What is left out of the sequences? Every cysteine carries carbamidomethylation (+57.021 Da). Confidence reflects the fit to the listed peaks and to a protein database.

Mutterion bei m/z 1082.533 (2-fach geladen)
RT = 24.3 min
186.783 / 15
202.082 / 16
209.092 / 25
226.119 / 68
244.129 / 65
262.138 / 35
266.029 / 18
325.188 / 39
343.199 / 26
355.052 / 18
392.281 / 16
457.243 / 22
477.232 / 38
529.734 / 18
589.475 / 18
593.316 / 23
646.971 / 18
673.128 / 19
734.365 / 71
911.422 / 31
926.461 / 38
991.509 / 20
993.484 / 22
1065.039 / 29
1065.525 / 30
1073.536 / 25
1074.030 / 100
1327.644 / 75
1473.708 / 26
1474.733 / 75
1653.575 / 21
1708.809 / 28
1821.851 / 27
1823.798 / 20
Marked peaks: y2 +DK = 262.14; y4 +SQ = 477.23; y6 +KE = 734.37; y8 +KE = 991.51; y12 = 1473.71; y15 +NSF = 1821.85; y15++ = 911.42; b2 +DK = 244.13; b3 +V = 343.20; b4 +N = 457.24; b2-H2O = 226.12; b3-H2O = 325.19; parent-H2O++ = 1073.54; parent-NH3++ = 1074.03; internal NS = 202.08
Best candidate: DKVNSFFSTFKEKESQDK
Confidence in the match: 0.90
Modified residues: none; Share of listed intensity explained: 54%; Source protein: Apolipoprotein A-IV (APOA4, P06727); Residues: 349-366; Organism: Homo sapiens

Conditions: Sample organism: Homo sapiens. Sample details: material: lung tissue; clinical group: adjacent non-tumor lung; method: label-free LC-MS/MS, Q Exactive, basic reversed-phase fractionation; fraction: bRPLC fraction 12. Proteolysis: trypsin. Fragmentation mode: HCD.